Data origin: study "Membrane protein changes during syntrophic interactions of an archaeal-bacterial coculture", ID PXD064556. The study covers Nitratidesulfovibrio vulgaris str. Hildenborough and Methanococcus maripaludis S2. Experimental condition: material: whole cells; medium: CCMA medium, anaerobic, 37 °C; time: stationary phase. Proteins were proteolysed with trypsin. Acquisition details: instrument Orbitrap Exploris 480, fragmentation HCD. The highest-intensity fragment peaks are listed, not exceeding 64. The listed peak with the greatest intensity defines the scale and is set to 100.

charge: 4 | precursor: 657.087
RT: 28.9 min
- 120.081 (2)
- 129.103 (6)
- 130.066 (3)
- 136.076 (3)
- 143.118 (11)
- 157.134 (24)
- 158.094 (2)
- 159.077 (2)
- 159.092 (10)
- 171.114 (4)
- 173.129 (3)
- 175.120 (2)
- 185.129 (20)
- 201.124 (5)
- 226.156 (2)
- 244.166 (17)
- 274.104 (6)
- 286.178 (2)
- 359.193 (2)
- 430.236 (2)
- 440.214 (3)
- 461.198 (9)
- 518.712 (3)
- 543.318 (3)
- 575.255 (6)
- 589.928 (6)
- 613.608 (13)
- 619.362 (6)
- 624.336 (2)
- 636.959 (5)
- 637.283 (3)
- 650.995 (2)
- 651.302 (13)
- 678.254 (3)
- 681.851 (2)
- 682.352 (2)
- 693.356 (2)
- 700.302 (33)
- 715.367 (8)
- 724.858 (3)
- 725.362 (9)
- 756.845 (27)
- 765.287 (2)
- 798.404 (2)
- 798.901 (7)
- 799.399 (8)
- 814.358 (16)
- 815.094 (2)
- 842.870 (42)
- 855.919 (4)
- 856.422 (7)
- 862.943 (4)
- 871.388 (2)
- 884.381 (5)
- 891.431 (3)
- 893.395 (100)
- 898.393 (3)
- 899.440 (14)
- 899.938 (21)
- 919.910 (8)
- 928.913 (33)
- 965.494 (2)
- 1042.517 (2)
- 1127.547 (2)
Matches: {"ISSVYKADTIKYEPEWGDLADPK": "90%"}
Modified residues: none
Elemental formula: C120H181N27O39
Theoretical neutral mass: 2624.3010 Da
Cleavages seen: 9 of 22
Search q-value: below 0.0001
Observed mass: 2624.319 Da
Residues the ladder does not order: I1-S2, S3-T9, I10-E13, P14-E15, G17-D18, P22-K23
Fragment ions:
mz,ion
129.103,y(1)-H2O
136.076,immonium Y
159.092,immonium W
173.129,a(2)
201.124,b(2)
226.156,y(2)-H2O
244.166,y(2)
359.193,y(3)
430.236,y(4)
543.318,y(5)
715.367,y(7)
862.943,b(15)++
965.494,b(9)
1127.547,y(10)